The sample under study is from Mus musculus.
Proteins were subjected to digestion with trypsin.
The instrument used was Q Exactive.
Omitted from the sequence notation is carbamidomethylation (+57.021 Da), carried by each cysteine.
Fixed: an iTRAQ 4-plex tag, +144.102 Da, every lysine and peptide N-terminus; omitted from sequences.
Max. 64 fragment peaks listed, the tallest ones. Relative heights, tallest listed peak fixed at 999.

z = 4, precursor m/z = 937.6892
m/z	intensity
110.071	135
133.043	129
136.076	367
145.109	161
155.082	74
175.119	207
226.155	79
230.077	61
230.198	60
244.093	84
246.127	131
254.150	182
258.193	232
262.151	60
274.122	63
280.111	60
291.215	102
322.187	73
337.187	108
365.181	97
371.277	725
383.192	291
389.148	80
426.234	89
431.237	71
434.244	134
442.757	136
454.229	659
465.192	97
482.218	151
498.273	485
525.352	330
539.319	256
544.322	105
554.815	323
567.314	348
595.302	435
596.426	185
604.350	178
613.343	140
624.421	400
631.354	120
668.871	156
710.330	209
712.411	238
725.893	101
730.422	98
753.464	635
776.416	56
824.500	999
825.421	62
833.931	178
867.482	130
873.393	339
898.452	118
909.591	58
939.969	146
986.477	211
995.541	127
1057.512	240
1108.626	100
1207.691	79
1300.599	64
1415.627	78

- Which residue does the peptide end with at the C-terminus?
  That is arginine (R).

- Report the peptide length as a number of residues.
  Residues: 30.

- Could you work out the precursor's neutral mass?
  3746.728 Da, which is the difference m/z − 1.00728 multiplied by 4.

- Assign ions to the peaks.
  110.071	H immonium
133.043	C(cam) immonium
136.076	Y immonium
145.109	tag ion
175.119	y1
230.077	internal DN
244.093	internal EN
246.127	internal CI-CO
274.122	internal CI
322.187	y2
389.148	internal CID
431.237	b3
434.244	b7^2
465.192	y3-NH3
482.218	y3
498.273	b8^2
544.322	b4
554.815	b9^2
595.302	y4
604.350	b10^2
613.343	b5-H2O
631.354	b5
668.871	b11^2
710.330	y5
712.411	b6-H2O
725.893	b12^2
730.422	b6
776.416	b13^2
825.421	b14-NH3^2
833.931	b14^2
867.482	b7
873.393	y6
898.452	b15^2
939.969	b16-H2O^2
986.477	y7
995.541	b8
1057.512	y8
1108.626	b9
1207.691	b10
1300.599	y10
1415.627	y11

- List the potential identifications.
  NATLSVHQLVENTDETYCIDNEALYDICFR - confident

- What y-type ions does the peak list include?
  y1, y2, y3, y4, y5, y6, y7, y8, y10 and y11.

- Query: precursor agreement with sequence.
  Calculation gives m/z 937.6901, hence an error of -1.0 ppm.